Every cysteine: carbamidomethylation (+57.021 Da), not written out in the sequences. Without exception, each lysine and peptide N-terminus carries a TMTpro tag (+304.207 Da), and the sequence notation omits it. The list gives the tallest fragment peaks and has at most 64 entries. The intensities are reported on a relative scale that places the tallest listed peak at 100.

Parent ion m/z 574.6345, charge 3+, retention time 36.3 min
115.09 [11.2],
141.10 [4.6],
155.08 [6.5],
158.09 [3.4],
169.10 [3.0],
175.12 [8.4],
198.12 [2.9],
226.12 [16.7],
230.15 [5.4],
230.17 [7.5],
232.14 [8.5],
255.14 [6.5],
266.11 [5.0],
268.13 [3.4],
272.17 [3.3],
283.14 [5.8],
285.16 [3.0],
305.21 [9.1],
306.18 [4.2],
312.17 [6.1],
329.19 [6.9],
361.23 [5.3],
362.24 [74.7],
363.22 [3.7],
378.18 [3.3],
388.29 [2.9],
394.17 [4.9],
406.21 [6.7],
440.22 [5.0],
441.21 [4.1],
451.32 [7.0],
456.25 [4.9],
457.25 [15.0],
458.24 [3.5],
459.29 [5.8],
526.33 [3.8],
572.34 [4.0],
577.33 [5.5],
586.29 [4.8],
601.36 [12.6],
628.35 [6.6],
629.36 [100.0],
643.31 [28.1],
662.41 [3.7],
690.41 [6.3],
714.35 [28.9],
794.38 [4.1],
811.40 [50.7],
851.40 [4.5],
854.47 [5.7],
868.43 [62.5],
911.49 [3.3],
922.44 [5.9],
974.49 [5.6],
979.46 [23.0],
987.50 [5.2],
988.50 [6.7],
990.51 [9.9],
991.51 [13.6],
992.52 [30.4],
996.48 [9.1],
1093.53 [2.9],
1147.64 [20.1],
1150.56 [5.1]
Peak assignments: y1 = 175.12, y2 = 272.17, y3 = 329.19, y4 = 457.25, y5 = 586.29, y6 = 643.31, y7 = 714.35, y8 = 811.40, y8(2+) = 406.21, y9 = 868.43, y10 = 996.48, y11 = 1093.53, y12 = 1150.56, b1 = 362.24, b2 = 459.29, b3 = 572.34, b4 = 629.36, b6 = 854.47, b7 = 911.49, y1-NH3 = 158.09, y2-NH3 = 255.14, y3-NH3 = 312.17, y4-NH3 = 440.22, y8-NH3 = 794.38, y9-NH3 = 851.40, y10-NH3 = 979.46, b8-NH3 = 991.51, a4 = 601.36, int PA-CO = 141.10, int GP = 155.08, int PA = 169.10, int PQ-CO = 198.12, int PQ = 226.12, int PP[+15.9949]G = 268.13, int GPQ = 283.14, whole tag = 305.21
Candidate: GPP[+15.9949]GPQGPAGEQGPR
ID confidence: fairly high
Molecular formula: C67[13C]7H117N21[15N]2O24
Monoisotopic mass: 1720.8817 Da
Precursor mass error: -0.0 ppm
Share of listed intensity explained: 74%
Bonds covered: 14 of 14
Protein match: Collagen alpha-1(II) chain (Col2a1, P28481)
Taxon: Mus musculus
Observed mass: 1720.882 Da
Residues the ladder does not order: none

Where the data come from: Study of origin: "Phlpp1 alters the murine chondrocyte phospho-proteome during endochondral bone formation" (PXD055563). Source species: Mus musculus. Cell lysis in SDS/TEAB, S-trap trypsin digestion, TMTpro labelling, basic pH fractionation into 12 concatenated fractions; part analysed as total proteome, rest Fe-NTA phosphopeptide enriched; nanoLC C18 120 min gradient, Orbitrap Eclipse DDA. Sample details: material: chondrocytes; extract: total protein (unenriched); fraction: 05. Digestion enzyme: trypsin.